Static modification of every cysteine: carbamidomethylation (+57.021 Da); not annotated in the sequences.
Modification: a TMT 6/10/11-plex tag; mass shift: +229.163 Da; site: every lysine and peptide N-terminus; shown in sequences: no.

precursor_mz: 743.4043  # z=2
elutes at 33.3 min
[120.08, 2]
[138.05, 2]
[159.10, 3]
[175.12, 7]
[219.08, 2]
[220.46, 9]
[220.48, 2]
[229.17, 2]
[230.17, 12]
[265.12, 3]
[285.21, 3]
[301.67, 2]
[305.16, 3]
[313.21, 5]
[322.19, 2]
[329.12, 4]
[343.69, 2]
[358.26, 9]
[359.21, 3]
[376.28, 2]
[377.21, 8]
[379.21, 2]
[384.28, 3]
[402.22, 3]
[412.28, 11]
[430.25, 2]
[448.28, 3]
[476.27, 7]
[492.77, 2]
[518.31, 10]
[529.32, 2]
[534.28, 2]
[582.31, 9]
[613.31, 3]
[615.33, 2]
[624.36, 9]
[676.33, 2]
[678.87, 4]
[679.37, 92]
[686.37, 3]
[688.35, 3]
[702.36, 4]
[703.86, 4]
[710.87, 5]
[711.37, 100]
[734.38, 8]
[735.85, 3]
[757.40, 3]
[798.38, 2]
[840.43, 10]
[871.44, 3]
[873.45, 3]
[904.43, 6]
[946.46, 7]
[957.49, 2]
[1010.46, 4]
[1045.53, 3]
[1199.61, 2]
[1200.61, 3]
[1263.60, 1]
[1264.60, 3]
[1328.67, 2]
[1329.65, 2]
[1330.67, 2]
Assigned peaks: y1 +K 376.28, y3 +W(diox)Y 757.40, y5 +AE 957.49, b1 +E 359.21, b2 +A 430.25, b3 +V 529.32, y1-H2O 358.26, intact tag 230.17
Peptide: EAVAEW(diox)YK
Chance of being right: 0.35
Other contenders: none close
Measured neutral mass: 1484.794 Da

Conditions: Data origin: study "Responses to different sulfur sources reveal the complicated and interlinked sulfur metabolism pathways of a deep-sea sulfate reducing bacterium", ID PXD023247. Organism(s): Oceanidesulfovibrio marinus. Conditions of this sample: run type: fraction series; strain: CS1; material: cells. For digestion, trypsin was used. Spectra were acquired by HCD fragmentation; the instrument was Q Exactive Plus.